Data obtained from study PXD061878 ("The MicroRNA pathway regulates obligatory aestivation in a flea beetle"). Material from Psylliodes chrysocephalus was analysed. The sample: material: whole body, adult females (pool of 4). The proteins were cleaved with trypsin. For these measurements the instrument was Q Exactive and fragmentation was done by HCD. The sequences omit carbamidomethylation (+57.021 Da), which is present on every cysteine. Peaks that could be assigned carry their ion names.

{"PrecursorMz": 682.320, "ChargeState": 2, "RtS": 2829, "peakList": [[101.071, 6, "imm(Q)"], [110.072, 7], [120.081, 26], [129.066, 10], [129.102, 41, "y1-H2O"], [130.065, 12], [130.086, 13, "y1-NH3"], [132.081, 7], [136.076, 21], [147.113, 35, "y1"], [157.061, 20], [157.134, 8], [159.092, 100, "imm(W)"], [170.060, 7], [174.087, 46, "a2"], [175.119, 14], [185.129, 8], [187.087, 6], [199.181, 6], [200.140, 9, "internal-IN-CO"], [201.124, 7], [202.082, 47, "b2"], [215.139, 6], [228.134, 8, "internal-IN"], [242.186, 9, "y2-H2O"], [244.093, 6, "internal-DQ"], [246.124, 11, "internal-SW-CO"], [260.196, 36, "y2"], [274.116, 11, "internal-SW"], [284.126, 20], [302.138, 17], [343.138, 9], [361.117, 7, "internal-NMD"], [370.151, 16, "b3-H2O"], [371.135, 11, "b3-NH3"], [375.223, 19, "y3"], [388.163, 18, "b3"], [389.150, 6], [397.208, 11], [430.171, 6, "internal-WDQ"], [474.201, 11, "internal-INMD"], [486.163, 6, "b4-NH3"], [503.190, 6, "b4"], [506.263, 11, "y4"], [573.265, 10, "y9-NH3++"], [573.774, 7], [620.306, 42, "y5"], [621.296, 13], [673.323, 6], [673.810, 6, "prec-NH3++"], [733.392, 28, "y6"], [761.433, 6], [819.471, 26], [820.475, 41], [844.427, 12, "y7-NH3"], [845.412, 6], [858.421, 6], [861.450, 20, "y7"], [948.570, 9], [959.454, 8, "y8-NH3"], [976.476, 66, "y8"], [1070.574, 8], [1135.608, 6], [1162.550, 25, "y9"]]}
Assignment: NSWDQINMDIK - 99%
Chemical formula: C58H90N16O20S; Intensity explained: 66%; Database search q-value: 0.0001; Protein: KASH domain-containing protein (PSYICH_LOCUS12718, A0A9P0D983); Protein positions: 4565-4575; Species: Psylliodes chrysocephalus; Precursor neutral mass: 1362.625 Da; Order taken from the database: N1-S2